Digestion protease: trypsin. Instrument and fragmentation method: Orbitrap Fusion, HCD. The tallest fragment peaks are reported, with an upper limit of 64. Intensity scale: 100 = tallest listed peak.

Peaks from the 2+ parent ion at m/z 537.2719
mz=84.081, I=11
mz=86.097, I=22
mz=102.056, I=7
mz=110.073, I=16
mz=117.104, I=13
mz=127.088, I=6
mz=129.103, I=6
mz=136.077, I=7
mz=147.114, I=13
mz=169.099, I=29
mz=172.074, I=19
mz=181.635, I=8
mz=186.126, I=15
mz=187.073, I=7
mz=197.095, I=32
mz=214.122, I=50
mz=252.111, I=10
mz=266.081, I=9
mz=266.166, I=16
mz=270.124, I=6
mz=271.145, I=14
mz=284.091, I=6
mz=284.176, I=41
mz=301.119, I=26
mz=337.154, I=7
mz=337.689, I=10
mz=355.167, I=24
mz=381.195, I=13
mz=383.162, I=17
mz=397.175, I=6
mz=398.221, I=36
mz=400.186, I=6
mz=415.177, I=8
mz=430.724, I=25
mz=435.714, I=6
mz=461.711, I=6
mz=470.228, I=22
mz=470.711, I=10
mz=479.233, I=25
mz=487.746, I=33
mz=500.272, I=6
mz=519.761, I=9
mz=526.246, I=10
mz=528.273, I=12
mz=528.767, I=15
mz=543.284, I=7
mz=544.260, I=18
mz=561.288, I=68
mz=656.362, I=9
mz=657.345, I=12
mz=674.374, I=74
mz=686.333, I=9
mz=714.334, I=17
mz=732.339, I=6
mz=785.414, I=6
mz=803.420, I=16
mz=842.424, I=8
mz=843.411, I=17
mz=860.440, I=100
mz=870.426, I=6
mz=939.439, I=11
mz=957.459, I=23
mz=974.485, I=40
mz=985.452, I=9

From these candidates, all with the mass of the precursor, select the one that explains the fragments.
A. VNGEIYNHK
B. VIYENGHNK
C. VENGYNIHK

Final answer: A, VNGEIYNHK. Tally of matched b and y ions: 14 for A, 4 for B and 7 for C.

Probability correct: 99%
Fragment matches:
84.08: K-17 immonium
86.10: L/I immonium
102.06: E immonium
110.07: H immonium
129.10: y1-18
136.08: Y immonium
147.11: y1
172.07: internal NG
186.13: a2
187.07: internal GE
197.10: b2-17
214.12: b2
252.11: internal NH
266.17: y2-18
271.15: b3
284.18: y2
301.12: internal NGE
337.69: y5^2
381.20: y3-17
383.16: b4-17
398.22: y3
400.19: b4
415.18: internal YNH
430.72: y7^2
479.23: y8-17^2
487.75: y8^2
528.27: precursor-18^2
528.77: precursor-17^2
544.26: y4-17
561.29: y4
657.35: y5-17
674.37: y5
785.41: y6-18
803.42: y6
842.42: y7-18
843.41: y7-17
860.44: y7
957.46: y8-17
974.49: y8